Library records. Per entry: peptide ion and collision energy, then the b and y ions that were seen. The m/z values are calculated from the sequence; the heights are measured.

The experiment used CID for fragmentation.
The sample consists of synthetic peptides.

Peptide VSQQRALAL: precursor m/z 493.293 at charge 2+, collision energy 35
[886.510,3] y8
[854.484,13] b8
[799.478,6] y7
[783.447,71] b7
[671.420,13] y6
[670.363,12] b6
[599.326,7] b5
[543.361,5] y5
[443.759,7] y8(2+)
[443.225,4] b4
[427.746,100] b8(2+)
[400.243,20] y7(2+)
[392.227,17] b7(2+)
[387.260,3] y4
[336.214,1] y6(2+)
[335.685,1] b6(2+)
[316.223,4] y3
[315.166,1] b3
[300.167,1] b5(2+)
[272.184,1] y5(2+)
[203.139,35] y2
[187.108,1] b2

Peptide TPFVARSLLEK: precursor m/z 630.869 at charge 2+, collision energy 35
[1159.683,1] y10
[1114.625,100] b10
[1062.631,32] y9
[985.583,85] b9
[915.562,34] y8
[872.499,39] b8
[816.494,59] y7
[759.415,8] b7
[745.457,14] y6
[672.383,16] b6
[589.356,21] y5
[580.345,95] y10(2+)
[557.816,43] b10(2+)
[531.819,56] y9(2+)
[516.282,7] b5
[502.324,8] y4
[493.295,8] b9(2+)
[458.285,5] y8(2+)
[445.245,14] b4
[436.753,4] b8(2+)
[408.751,2] y7(2+)
[389.239,20] y3
[380.211,1] b7(2+)
[373.232,4] y6(2+)
[346.176,18] b3
[295.181,1] y5(2+)
[276.155,19] y2
[199.108,6] b2

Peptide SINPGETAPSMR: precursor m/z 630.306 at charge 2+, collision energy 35
[1172.573,1] y11
[1085.493,1] b11
[1059.489,10] y10
[954.453,1] b10
[945.446,72] y9
[867.421,1] b9
[848.393,3] y8
[791.372,4] y7
[770.368,8] b8
[699.331,3] b7
[662.329,16] y6
[598.283,7] b6
[586.790,1] y11(2+)
[561.281,9] y5
[530.248,100] y10(2+)
[490.244,22] y4
[473.227,22] y9(2+)
[469.241,1] b5
[424.700,1] y8(2+)
[412.219,1] b4
[396.189,1] y7(2+)
[393.191,1] y3
[331.668,1] y6(2+)
[315.166,13] b3
[306.159,1] y2
[201.123,4] b2